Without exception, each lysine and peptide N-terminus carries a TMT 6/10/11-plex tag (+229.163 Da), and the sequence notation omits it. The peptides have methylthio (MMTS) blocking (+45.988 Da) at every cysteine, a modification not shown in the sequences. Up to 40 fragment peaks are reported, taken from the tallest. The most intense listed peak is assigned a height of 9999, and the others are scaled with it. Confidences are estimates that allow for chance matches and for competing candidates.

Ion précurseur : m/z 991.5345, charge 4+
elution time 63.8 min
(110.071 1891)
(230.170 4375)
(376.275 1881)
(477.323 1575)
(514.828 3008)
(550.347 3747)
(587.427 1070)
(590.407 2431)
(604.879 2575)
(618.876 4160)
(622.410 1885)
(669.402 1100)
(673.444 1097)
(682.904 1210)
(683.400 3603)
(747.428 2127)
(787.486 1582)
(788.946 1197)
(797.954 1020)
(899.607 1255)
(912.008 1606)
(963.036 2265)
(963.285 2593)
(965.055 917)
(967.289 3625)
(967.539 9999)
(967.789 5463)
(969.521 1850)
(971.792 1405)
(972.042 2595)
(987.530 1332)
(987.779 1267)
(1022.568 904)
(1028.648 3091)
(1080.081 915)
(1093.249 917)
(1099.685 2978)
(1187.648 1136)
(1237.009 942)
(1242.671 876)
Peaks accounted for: 376.28 = y1 | 477.32 = y2 | 590.41 = y3 | 587.43 = b1 | 899.61 = b4 | 1028.65 = b5 | 514.83 = b5²⁺ | 1099.69 = b6 | 550.35 = b6²⁺ | 618.88 = b7²⁺ | 682.90 = b8²⁺ | 673.44 = y4-H3PO4 | 787.49 = y5-H3PO4 | 622.41 = y7-H3PO4²⁺ | 965.06 = y13-H3PO4²⁺ | 1022.57 = y14-H3PO4²⁺ | 1080.08 = y15-H3PO4²⁺ | 788.95 = b10-NH3²⁺ | 110.07 = imm(H) | 230.17 = whole tag
Top candidate: KALQEAHQQTLDDLQAEEDKVNT(ph)LTK
Conf.: near certain, 99%
Molecular formula: C157[13C]16H289N40[15N]4O58P
Mass error: -2.1 ppm
Matched intensity: 46%
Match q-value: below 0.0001
Measured neutral mass: 3962.109 Da

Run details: The sample under study is from Mus musculus. Sample conditions: strain: C57BL/6J; material: quadriceps muscle; extract: TiO2 phosphopeptide enrichment (acetyl-lysine flow-through); sex: female; mixed groups: young, aged, aged + Corylin, pooled reference. The proteins were cleaved with trypsin. Data were collected on Orbitrap Fusion Lumos.